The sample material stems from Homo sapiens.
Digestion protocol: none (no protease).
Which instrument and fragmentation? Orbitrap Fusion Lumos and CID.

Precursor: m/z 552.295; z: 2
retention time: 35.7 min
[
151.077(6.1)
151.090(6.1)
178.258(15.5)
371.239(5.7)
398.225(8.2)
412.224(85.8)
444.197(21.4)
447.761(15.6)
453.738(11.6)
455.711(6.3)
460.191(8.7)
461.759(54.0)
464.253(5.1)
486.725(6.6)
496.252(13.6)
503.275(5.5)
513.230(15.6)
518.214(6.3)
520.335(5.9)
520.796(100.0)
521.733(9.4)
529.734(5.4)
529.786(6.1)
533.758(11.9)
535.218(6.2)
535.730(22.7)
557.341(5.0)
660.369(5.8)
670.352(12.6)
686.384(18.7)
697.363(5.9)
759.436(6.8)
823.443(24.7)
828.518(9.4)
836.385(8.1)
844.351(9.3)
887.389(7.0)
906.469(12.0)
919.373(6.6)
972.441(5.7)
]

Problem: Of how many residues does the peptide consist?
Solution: A total of 9 residues.

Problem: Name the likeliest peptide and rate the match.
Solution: RSTLVEHVY, 95%

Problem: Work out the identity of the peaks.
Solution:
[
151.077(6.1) [none]
151.090(6.1) [none]
178.258(15.5) [none]
371.239(5.7) [none]
398.225(8.2) [none]
412.224(85.8) [b7(2+)]
444.197(21.4) [none]
447.761(15.6) [none]
453.738(11.6) [none]
455.711(6.3) [none]
460.191(8.7) [none]
461.759(54.0) [b8(2+)]
464.253(5.1) [none]
486.725(6.6) [none]
496.252(13.6) [none]
503.275(5.5) [none]
513.230(15.6) [none]
518.214(6.3) [none]
520.335(5.9) [none]
520.796(100.0) [none]
521.733(9.4) [none]
529.734(5.4) [none]
529.786(6.1) [none]
533.758(11.9) [none]
535.218(6.2) [none]
535.730(22.7) [none]
557.341(5.0) [b5]
660.369(5.8) [none]
670.352(12.6) [none]
686.384(18.7) [b6]
697.363(5.9) [none]
759.436(6.8) [none]
823.443(24.7) [b7]
828.518(9.4) [none]
836.385(8.1) [none]
844.351(9.3) [none]
887.389(7.0) [none]
906.469(12.0) [none]
919.373(6.6) [none]
972.441(5.7) [none]
]

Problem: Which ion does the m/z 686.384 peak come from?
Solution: You are looking at b6 at m/z 686.384, which corresponds to the first 6 residues (RSTLVE), charge 1+.